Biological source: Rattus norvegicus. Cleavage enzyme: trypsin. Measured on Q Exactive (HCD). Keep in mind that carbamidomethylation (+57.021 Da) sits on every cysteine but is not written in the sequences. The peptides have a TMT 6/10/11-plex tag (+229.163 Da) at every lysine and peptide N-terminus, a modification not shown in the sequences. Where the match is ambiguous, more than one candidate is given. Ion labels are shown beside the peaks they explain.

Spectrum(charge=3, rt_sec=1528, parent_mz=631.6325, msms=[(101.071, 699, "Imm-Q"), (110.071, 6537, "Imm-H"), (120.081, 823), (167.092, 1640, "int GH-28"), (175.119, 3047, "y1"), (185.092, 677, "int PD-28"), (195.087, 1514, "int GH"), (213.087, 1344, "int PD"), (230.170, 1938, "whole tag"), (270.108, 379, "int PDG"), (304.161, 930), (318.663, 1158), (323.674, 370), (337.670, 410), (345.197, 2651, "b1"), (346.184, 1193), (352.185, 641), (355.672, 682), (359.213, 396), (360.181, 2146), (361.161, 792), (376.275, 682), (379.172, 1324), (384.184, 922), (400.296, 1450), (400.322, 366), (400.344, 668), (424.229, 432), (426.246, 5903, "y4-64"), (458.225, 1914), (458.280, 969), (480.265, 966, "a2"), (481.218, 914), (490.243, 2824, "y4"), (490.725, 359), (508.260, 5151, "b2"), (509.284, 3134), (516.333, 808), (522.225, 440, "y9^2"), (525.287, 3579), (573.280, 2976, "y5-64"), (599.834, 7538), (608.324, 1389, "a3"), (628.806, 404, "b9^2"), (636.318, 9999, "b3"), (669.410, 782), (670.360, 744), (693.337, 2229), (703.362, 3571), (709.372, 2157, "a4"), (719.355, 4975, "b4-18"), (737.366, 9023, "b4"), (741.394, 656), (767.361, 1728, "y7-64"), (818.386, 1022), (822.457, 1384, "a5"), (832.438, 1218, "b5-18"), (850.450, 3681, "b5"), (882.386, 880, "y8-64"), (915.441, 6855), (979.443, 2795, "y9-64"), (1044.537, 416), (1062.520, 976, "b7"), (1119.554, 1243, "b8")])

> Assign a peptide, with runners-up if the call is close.
DYQTLPDGHM[+15.9949]PAM[+15.9949]R, 99%

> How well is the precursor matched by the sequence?
Taking 631.6326 as the calculated m/z, the error equals -0.2 ppm.

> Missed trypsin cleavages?
There are none.

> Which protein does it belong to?
Actin-binding LIM protein 1 (Ablim1, A0A8I5Y6A1), residues 798 to 811.